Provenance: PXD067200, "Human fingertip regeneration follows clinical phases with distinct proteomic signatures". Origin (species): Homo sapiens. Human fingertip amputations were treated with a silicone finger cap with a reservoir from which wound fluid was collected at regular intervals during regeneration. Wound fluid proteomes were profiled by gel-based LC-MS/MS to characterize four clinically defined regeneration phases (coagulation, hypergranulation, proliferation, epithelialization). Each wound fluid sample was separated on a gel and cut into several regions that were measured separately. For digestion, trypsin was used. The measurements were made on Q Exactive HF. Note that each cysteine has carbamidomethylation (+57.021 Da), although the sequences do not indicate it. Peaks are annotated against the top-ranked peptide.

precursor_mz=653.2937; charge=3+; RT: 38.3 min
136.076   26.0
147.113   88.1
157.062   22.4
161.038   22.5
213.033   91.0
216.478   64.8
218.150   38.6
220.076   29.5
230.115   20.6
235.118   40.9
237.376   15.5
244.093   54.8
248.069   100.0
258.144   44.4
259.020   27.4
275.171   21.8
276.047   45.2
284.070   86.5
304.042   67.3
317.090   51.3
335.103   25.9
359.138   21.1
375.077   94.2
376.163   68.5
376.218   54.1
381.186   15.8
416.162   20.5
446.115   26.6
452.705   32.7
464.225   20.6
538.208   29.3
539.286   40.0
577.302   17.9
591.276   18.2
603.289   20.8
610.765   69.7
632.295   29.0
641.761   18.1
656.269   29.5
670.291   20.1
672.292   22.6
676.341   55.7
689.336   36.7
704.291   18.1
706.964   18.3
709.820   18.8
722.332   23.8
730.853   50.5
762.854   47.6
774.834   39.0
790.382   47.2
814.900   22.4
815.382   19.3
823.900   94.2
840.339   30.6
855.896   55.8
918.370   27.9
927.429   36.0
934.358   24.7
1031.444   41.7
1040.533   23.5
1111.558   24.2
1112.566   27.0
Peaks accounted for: 136.076 -> Y immonium, 147.113 -> y(1), 220.076 -> a(2), 248.069 -> b(2), 258.144 -> y(2)-17, 275.171 -> y(2), 317.090 -> b(3)-18, 335.103 -> b(3), 376.218 -> y(3), 416.162 -> b(4)-18, 464.225 -> y(7)(2+), 539.286 -> y(4), 641.761 -> b(11)(2+), 676.341 -> y(5), 689.336 -> y(11)(2+), 730.853 -> y(12)-64(2+), 762.854 -> y(12)(2+), 790.382 -> y(6), 823.900 -> y(14)-64(2+), 855.896 -> y(14)(2+), 927.429 -> y(7), 1031.444 -> b(9), 1040.533 -> y(8), 1111.558 -> y(9), 1112.566 -> y(9) isotope
Top candidate: SCSVM(ox)HEALHNHYTQK, firm
PTMs: oxidation on M5
Molecular formula: C81H124N26O27S2
Theoretical neutral mass: 1956.8571 Da
Specificity: one end was not made by the enzyme
Order not fixed by the main ion series: S1-C2, H6-E7